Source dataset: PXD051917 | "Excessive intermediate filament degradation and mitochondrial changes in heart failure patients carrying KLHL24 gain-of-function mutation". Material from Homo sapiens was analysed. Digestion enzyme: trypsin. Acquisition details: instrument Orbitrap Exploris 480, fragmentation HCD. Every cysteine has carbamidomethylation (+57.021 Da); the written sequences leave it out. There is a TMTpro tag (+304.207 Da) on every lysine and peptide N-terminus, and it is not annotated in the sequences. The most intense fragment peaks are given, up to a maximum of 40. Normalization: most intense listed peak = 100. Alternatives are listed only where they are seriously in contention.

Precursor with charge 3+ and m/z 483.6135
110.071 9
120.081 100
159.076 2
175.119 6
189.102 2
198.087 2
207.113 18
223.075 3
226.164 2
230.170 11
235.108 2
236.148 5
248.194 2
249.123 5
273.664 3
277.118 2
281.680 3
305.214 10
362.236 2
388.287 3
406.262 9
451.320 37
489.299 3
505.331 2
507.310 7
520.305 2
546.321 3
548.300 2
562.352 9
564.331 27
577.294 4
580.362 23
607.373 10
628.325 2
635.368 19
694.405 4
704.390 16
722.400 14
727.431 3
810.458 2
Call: TTGASFEK
Match confidence: confident
Molecular formula: C52[13C]14H107N11[15N]4O20
Theoretical neutral mass: 1447.8168 Da
Precursor error: +1.3 ppm
Backbone bonds with an ion: 7 of 7
Measured neutral mass: 1447.819 Da
Fragment annotation:
110.071 9 unassigned
120.081 100 imm. F
159.076 2 int. TG
175.119 6 unassigned
189.102 2 unassigned
198.087 2 unassigned
207.113 18 int. SF-CO
223.075 3 unassigned
226.164 2 y1++
230.170 11 unassigned
235.108 2 int. SF
236.148 5 unassigned
248.194 2 unassigned
249.123 5 int. FE-CO
273.664 3 unassigned
277.118 2 int. FE
281.680 3 y2-H2O++
305.214 10 cleaved tag
362.236 2 unassigned
388.287 3 unassigned
406.262 9 b1
451.320 37 y1
489.299 3 b2-H2O
505.331 2 unassigned
507.310 7 b2
520.305 2 unassigned
546.321 3 b3-H2O
548.300 2 unassigned
562.352 9 y2-H2O
564.331 27 b3
577.294 4 unassigned
580.362 23 y2
607.373 10 a4
628.325 2 unassigned
635.368 19 b4
694.405 4 a5
704.390 16 b5-H2O
722.400 14 b5
727.431 3 y3
810.458 2 unassigned